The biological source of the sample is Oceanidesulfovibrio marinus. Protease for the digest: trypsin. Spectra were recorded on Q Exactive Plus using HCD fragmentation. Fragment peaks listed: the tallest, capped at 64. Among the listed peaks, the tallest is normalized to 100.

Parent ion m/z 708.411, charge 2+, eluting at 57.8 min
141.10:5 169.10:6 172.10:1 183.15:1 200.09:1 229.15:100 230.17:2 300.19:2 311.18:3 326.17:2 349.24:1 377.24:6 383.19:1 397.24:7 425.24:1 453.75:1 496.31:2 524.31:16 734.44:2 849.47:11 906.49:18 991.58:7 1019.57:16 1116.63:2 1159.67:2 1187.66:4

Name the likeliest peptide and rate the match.
[+229.1629]-FFPLDGLPAPL (99%)

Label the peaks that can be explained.
141.10: int PA-CO; 169.10: int PA; 229.15: y2; 230.17: intact tag; 300.19: y3; 326.17: int PLD; 349.24: a1; 377.24: b1; 383.19: int PLDG; 397.24: y4; 496.31: a2; 524.31: b2; 734.44: b4; 849.47: b5; 906.49: b6; 991.58: a7; 1019.57: b7; 1116.63: b8; 1159.67: a9; 1187.66: b9

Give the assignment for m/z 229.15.
m/z 229.15 is assigned as y2, that is, the last 2 residues (PL), charge 1+.

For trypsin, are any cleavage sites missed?
None present.

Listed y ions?
y2, y3 and y4.

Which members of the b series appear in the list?
b1, b2, b4, b5, b6, b7, b8 and b9.